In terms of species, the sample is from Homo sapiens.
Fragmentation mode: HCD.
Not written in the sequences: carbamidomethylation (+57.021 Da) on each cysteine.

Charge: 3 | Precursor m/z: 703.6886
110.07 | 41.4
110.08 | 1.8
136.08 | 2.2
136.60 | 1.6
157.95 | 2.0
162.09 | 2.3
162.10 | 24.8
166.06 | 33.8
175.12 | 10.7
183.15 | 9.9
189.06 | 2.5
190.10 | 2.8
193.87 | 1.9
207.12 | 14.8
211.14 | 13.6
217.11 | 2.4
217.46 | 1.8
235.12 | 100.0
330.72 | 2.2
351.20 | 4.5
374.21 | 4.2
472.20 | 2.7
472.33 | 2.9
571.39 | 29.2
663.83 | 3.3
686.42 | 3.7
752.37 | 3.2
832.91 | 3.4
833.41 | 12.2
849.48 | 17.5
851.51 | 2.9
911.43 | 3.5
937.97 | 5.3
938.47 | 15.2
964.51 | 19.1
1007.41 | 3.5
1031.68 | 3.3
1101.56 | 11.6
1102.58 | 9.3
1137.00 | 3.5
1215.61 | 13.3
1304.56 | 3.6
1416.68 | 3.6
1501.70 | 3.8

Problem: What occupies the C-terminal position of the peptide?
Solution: Arginine (R).

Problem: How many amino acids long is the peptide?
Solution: 18 residues long.

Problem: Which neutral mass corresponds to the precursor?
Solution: Multiplying (m/z − 1.00728) by 3 gives a neutral mass of 2108.044 Da.

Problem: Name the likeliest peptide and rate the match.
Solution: PHPLYSAQNHDYDVALLR
Posterior probability: 99%
Not ruled out: none close

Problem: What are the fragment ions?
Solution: 175.12 is y1, 472.33 is y4, 571.39 is y5, 686.42 is y6, 849.48 is y7, 964.51 is y8, 1101.56 is y9, 1215.61 is y10, 832.91 is y14^2+, 937.97 is y16^2+, 235.12 is b2, 911.43 is b16^2+, 663.83 is y11-NH3^2+, 217.11 is b2-H2O, 207.12 is a2, 183.15 is int(PL-CO), 211.14 is int(PL), 374.21 is int(PLY), 110.07 is imm. H, 136.08 is imm. Y

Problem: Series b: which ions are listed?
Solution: b2 and b16.

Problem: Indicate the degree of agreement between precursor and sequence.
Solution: A theoretical m/z of 703.6886 puts the error at 0.0 ppm.

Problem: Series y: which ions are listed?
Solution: y1, y4, y5, y6, y7, y8, y9, y10, y14 and y16.